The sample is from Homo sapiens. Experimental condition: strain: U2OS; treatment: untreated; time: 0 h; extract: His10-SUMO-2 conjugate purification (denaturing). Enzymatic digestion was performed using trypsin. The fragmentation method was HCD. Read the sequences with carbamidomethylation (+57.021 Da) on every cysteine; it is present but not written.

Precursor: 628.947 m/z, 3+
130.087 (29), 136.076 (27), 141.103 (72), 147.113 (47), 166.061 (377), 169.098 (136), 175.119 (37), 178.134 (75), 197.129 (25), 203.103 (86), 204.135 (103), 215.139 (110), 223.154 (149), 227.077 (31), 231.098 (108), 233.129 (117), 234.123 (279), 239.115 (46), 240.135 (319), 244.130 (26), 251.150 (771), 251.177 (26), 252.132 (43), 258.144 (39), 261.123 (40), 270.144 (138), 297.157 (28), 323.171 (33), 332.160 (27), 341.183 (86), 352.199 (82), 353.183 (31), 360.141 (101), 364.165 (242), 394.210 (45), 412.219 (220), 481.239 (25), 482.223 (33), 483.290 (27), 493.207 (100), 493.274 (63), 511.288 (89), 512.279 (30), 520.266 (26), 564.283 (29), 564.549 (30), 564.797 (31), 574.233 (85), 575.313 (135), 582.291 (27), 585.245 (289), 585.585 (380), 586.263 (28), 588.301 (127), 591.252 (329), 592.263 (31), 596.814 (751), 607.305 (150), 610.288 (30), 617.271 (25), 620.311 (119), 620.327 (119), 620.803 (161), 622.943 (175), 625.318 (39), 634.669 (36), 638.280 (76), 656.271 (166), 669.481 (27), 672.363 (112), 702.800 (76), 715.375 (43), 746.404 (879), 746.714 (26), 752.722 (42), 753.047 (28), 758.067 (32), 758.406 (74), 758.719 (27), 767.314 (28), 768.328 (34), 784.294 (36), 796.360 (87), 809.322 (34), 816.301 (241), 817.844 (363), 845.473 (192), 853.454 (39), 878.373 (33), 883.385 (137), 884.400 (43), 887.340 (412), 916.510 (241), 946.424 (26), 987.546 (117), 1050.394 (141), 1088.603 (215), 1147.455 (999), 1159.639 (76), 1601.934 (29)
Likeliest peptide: IHTEEKPYACYECGK
Match confidence: very high
Molecular formula: C81H121N21O27S2; Calculated monoisotopic mass: 1883.8182 Da; Bond coverage: 14 of 14; Precursor neutral mass: 1883.819 Da; Residues whose order the peaks leave open: none
Peak assignments:
ion	m/z
y9	1147.455
b2	251.150
y7	887.340
y13^2	817.844
y14^3	591.252
y3	364.165
y6	816.301
precursor-18^3	622.943
y5	656.271
a2	223.154
y8	1050.394
y2	204.135
int TEE	360.141
y4	493.207
y9^2	574.233
b3	352.199
y10^2	638.280
y11^2	702.800
y1	147.113
int PYACYE	784.294
y13-17^2	809.322
b5	610.288
y1-17	130.087
y12^2	767.314
int PYA	332.160
immonium Y	136.076
a5	582.291
b4	481.239